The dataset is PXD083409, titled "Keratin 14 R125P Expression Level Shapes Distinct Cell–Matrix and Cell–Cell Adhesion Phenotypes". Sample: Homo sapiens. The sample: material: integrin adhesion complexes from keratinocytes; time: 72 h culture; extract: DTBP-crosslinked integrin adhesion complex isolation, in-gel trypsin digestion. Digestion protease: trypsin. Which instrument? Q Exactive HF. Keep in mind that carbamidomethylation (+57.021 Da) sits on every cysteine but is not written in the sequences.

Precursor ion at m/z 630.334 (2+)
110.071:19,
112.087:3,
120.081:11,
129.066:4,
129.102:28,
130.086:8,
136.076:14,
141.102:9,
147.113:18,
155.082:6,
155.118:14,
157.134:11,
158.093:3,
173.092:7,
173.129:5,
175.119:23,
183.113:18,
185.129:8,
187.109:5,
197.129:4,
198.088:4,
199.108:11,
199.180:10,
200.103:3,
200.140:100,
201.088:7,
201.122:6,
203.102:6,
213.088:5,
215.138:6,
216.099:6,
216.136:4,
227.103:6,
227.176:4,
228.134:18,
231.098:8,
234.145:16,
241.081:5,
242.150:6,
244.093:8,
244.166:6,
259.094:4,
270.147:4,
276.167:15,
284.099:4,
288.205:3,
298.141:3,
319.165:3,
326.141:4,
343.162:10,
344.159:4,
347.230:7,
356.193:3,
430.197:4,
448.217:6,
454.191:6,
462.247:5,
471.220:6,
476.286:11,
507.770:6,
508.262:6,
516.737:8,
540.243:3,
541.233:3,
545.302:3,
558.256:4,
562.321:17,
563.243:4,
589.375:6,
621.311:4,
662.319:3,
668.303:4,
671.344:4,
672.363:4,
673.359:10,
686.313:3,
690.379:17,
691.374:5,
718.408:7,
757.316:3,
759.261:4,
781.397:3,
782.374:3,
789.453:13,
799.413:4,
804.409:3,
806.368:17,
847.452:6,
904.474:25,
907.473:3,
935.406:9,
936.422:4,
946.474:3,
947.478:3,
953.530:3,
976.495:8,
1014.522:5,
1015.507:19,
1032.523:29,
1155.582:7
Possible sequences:
1) NIQDVQSQISK - 99%
Molecular formula: C52H90N16O20; Cleavages seen: 8 of 10; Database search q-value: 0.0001; From protein: Nesprin-2 (SYNE2, Q8WXH0); Location: 1442-1452; Taxon: Homo sapiens; Measured neutral mass: 1258.653 Da
Interpreted peaks: {"a2": 200.140, "y1-H2O": 129.102, "y8": 904.474, "y9-NH3": 1015.507, "y1": 147.113, "b2": 228.134, "y6": 690.379, "y5": 562.321, "y2": 234.145, "y7": 789.453, "int(QDV)": 343.162, "y6-NH3": 673.359, "y1-NH3": 130.086, "y3": 347.230, "b4-NH3": 454.191, "b4": 471.220, "y9-H2O^2": 507.770, "y9-NH3^2": 508.262, "y9-H2O": 1014.522, "int(DVQS)": 430.197, "int(QSQ)": 344.159, "y6-H2O": 672.363, "y2-H2O": 216.136, "b3": 356.193}